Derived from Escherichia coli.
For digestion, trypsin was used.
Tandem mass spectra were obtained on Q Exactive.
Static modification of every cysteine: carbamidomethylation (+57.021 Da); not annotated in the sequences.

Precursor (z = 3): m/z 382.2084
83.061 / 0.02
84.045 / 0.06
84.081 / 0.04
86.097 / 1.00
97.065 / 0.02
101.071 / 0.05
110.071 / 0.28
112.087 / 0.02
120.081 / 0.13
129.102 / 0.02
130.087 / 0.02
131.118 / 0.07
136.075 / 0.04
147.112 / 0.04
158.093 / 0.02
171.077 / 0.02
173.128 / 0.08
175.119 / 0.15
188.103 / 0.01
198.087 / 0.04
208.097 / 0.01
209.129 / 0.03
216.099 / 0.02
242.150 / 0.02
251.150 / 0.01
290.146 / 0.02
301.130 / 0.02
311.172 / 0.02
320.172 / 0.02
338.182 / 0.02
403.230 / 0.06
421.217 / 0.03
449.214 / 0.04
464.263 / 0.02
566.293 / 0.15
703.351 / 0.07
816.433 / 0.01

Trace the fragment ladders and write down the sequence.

The precursor m/z of 382.2084 at charge 3+ translates to a neutral mass of 1143.603 Da.

Reading from the C-terminal end, the y series starts at water plus a proton (19.018):
y1 175.119: +156.101 = R
y2 290.146: +115.027 = D
y3 403.230: +113.084 = L/I
y4 566.293: +163.063 = Y
y5 703.351: +137.058 = H
y6 816.433: +113.082 = L/I
Gap between the last y ion and the whole peptide (MH+): 328.18 = a stretch that the mass alone does not identify

What the steps support is <328.18>LHYLDR; they leave the rest open. L stands for leucine or isoleucine, which have the same mass.

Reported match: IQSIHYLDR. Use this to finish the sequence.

IQS weighs 328.175, for the gap of 328.18.
Peptide mass: 1143.604 Da (calculated).

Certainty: secure
Assignments: 175.12 [y1]; 290.15 [y2]; 403.23 [y3]; 566.29 [y4]; 703.35 [y5]; 816.43 [y6]; 242.15 [b2]; 158.09 [y1-NH3]; 311.17 [b3-H2O]; 188.10 [internal QS-CO]; 198.09 [internal QS-H2O]; 216.10 [internal QS]; 251.15 [internal IH]; 301.13 [internal HY]; 320.17 [internal SIH-H2O]; 338.18 [internal SIH]; 84.05 [imm(Q-NH3)]; 86.10 [imm(L/I)]; 101.07 [imm(Q)]; 110.07 [imm(H)]; 112.09 [imm(R-NH3)]; 136.08 [imm(Y)]